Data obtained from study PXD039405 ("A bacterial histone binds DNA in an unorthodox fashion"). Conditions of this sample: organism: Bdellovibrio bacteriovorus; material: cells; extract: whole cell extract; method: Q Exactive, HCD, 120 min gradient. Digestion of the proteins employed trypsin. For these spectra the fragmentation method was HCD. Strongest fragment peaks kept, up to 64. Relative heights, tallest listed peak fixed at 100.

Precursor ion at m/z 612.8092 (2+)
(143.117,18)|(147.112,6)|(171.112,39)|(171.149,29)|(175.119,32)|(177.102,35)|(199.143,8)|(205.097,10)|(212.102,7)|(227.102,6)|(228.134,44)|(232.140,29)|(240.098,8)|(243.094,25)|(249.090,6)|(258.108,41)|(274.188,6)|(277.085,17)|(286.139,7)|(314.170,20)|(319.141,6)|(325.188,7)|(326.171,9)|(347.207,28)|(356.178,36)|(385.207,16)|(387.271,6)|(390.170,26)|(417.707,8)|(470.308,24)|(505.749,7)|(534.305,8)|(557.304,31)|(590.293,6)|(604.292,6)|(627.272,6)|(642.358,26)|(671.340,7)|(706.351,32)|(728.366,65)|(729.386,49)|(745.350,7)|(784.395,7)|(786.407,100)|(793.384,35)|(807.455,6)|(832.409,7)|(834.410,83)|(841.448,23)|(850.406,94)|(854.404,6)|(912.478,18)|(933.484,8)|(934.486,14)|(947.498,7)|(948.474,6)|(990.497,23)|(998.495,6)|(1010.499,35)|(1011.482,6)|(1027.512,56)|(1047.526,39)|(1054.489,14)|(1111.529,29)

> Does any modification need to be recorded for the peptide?
Yes. To report: oxidation on M9.

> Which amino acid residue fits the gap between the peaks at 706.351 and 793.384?
A difference of 87.033 is observed; it matches serine (S), residue mass 87.032.

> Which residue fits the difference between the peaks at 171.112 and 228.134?
Subtraction gives 57.022, which matches the residue mass of glycine (G) (57.021).

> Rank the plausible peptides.
* LGGFGSGDM[Oxidation]LVR (prob. 0.90)

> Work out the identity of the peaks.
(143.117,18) a2|(147.112,6) unassigned|(171.112,39) b2|(171.149,29) unassigned|(175.119,32) y1|(177.102,35) unassigned|(199.143,8) unassigned|(205.097,10) unassigned|(212.102,7) unassigned|(227.102,6) unassigned|(228.134,44) b3|(232.140,29) unassigned|(240.098,8) unassigned|(243.094,25) unassigned|(249.090,6) unassigned|(258.108,41) unassigned|(274.188,6) y2|(277.085,17) unassigned|(286.139,7) unassigned|(314.170,20) unassigned|(319.141,6) int GGFG|(325.188,7) unassigned|(326.171,9) unassigned|(347.207,28) unassigned|(356.178,36) unassigned|(385.207,16) unassigned|(387.271,6) y3|(390.170,26) unassigned|(417.707,8) unassigned|(470.308,24) y4-CH4SO|(505.749,7) unassigned|(534.305,8) y4|(557.304,31) unassigned|(590.293,6) unassigned|(604.292,6) parent-NH3^2|(627.272,6) unassigned|(642.358,26) y6-CH4SO|(671.340,7) unassigned|(706.351,32) y6|(728.366,65) unassigned|(729.386,49) y7-CH4SO|(745.350,7) unassigned|(784.395,7) unassigned|(786.407,100) y8-CH4SO|(793.384,35) y7|(807.455,6) unassigned|(832.409,7) y8-H2O|(834.410,83) unassigned|(841.448,23) unassigned|(850.406,94) y8|(854.404,6) unassigned|(912.478,18) unassigned|(933.484,8) unassigned|(934.486,14) unassigned|(947.498,7) unassigned|(948.474,6) unassigned|(990.497,23) y10-CH4SO|(998.495,6) unassigned|(1010.499,35) unassigned|(1011.482,6) unassigned|(1027.512,56) unassigned|(1047.526,39) y11-CH4SO|(1054.489,14) y10|(1111.529,29) y11

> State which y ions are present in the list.
y1, y2, y3, y4, y6, y7, y8, y10 and y11.

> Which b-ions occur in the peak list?
b2 and b3.

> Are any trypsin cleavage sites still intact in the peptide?
None.

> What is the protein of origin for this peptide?
Chaperone protein DnaJ (dnaJ, A0A1Z3N3T7, Bdellovibrio bacteriovorus), residues 279 to 290.